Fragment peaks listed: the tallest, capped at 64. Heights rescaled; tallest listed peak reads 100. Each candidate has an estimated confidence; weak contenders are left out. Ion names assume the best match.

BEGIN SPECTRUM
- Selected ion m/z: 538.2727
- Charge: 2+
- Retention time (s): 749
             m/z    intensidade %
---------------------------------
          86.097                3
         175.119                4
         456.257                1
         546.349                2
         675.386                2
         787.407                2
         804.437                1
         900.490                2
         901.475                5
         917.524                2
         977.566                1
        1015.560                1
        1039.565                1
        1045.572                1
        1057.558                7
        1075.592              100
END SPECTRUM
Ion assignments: {"175.119": "y1", "456.257": "y4"}
Leading candidate: ESTSSKSPPR
Confidence: 60%
Runners-up: another sequence or form, 40%
Precursor neutral mass: 1074.531 Da
Likely also present: SAIEESRKR (2+), giving y4 546.349, y5 675.386, y6 804.437, b8 901.475

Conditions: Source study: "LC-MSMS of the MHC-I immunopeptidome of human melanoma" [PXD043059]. The sample derives from Homo sapiens. Conditions of this sample: extract: MHC class I immunoprecipitated peptides. Protease: none. For these measurements the instrument was orbitrap.